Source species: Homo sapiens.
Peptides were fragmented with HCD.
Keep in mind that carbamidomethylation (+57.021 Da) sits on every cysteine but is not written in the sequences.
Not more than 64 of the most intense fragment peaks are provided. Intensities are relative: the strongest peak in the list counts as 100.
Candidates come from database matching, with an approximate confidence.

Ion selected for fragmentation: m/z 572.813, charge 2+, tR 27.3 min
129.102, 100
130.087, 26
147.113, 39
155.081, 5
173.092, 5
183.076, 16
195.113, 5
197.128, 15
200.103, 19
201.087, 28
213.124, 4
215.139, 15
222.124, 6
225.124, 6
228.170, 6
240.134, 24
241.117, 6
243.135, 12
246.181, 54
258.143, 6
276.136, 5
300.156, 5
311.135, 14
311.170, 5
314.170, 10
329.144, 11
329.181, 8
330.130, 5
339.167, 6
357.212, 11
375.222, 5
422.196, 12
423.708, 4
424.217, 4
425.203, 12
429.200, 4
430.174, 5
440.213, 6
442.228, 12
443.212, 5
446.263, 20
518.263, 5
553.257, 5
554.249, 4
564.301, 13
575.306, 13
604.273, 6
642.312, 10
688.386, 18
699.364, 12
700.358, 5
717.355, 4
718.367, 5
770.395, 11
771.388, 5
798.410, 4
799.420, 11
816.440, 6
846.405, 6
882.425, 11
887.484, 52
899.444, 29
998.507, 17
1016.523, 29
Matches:
#1 KEAQLEAEVK (confidence 99%)
Theoretical neutral mass: 1143.6136 Da
Share of listed intensity explained: 83%
Protein match: Golgi-associated PDZ and coiled-coil motif-containing protein (GOPC, Q9HD26)
Organism: Homo sapiens
Neutral mass: 1143.611 Da
Fragment matches:
129.102	y(1)-H2O
130.087	y(1)-NH3
147.113	y(1)
173.092	EA-CO internal
183.076	EA-H2O internal
200.103	AQ internal
201.087	EA internal
215.139	LE-CO internal
225.124	LE-H2O internal
228.170	y(2)-H2O
240.134	b(2)-H2O
241.117	b(2)-NH3
243.135	LE internal
246.181	y(2)
258.143	b(2)
300.156	AEV internal
311.135	EAQ-H2O internal
311.170	b(3)-H2O
314.170	LEA internal
329.144	EAQ internal
329.181	b(3)
330.130	EAE internal
357.212	y(3)-H2O
375.222	y(3)
429.200	EAEV internal
440.213	b(4)-NH3
442.228	EAQL internal
443.212	LEAE internal
446.263	y(4)
564.301	p-NH3++
575.306	y(5)
688.386	y(6)
699.364	b(6)
770.395	b(7)
799.420	y(7)-NH3
816.440	y(7)
882.425	b(8)-NH3
887.484	y(8)
899.444	b(8)
998.507	b(9)
1016.523	y(9)